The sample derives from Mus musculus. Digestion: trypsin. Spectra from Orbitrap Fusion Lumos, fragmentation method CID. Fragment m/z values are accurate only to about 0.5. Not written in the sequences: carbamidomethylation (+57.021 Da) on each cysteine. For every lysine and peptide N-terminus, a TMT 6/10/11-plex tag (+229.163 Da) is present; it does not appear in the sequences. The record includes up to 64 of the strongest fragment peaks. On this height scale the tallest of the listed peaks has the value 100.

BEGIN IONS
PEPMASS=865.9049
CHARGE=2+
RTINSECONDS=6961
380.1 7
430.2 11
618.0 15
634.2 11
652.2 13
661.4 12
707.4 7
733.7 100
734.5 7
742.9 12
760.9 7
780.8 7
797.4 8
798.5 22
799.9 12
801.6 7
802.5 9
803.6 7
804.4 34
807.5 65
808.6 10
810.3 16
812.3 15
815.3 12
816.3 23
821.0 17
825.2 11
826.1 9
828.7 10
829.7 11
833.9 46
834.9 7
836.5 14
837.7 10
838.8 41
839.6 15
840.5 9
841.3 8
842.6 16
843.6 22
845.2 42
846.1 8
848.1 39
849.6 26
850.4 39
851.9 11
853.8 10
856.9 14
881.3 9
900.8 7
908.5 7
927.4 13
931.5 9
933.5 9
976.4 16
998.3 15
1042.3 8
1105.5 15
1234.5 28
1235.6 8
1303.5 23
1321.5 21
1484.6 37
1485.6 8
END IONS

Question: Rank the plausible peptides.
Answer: TVGM(+15.99)VAGDEESYEV
Confidence: 0.99

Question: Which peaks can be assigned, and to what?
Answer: {"927.4": "y8", "998.3": "y9", "430.2": "b2", "634.2": "b4", "804.4": "b6", "976.4": "b8", "1105.5": "b9", "1234.5": "b10", "1321.5": "b11", "1484.6": "b12", "1303.5": "b11-H2O", "856.9": "precursor-H2O++", "1235.6": "b10 13C", "1485.6": "b12 13C"}

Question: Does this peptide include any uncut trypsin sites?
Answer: None were missed.

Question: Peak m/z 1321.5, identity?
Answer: The identity of the m/z 1321.5 peak is b11: the first 11 residues (TVGMVAGDEES), charge 1+.

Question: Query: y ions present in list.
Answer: y8 and y9.

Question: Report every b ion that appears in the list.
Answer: b2, b4, b6, b8, b9, b10, b11 and b12.